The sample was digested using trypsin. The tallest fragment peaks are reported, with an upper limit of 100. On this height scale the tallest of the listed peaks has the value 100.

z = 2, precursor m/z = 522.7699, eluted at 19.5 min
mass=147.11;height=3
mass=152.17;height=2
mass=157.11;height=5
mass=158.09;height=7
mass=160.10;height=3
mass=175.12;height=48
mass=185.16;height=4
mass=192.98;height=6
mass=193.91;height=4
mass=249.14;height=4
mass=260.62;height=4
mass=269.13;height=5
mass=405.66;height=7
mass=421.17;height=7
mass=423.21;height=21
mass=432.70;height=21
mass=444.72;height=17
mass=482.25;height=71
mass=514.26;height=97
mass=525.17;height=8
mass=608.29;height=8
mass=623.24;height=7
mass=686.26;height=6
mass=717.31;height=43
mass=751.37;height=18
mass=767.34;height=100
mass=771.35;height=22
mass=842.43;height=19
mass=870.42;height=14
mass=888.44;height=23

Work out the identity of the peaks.
y1 +R 175.12; y6 751.37; y7 +H 888.44; y7^2 444.72; b3 +RHE 423.21; b4^2 +N 269.13; b5 +A 608.29; b6 +Y 771.35; b7 +V 870.42; y1-H2O 157.11; y1-NH3 158.09; b4-NH3^2 260.62; a7 842.43; prec-NH3^2 514.26

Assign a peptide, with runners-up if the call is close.
RHENAYVR [firm, 99%]

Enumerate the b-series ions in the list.
b3, b4, b5, b6 and b7.